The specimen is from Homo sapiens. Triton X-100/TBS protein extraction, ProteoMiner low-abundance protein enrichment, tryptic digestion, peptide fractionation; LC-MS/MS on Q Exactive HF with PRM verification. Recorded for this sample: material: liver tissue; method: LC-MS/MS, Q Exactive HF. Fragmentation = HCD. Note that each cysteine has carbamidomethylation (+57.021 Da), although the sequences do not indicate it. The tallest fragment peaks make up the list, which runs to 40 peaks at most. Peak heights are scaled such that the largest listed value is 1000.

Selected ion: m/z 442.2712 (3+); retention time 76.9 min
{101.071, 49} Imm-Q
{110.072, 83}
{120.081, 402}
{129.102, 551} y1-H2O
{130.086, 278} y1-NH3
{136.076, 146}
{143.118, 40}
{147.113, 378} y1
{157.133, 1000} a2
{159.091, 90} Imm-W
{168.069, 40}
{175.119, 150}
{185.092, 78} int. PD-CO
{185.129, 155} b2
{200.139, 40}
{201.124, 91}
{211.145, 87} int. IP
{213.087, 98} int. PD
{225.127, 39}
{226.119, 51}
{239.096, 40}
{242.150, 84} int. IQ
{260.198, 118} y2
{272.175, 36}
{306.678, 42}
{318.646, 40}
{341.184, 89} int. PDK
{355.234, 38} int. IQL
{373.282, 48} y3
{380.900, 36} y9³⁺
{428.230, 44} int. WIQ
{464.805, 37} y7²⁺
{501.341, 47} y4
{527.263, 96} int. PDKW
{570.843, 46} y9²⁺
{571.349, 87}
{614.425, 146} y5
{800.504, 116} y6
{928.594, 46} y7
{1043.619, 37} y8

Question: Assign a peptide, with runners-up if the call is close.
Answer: AIPDKWIQLLK (prob. 99%)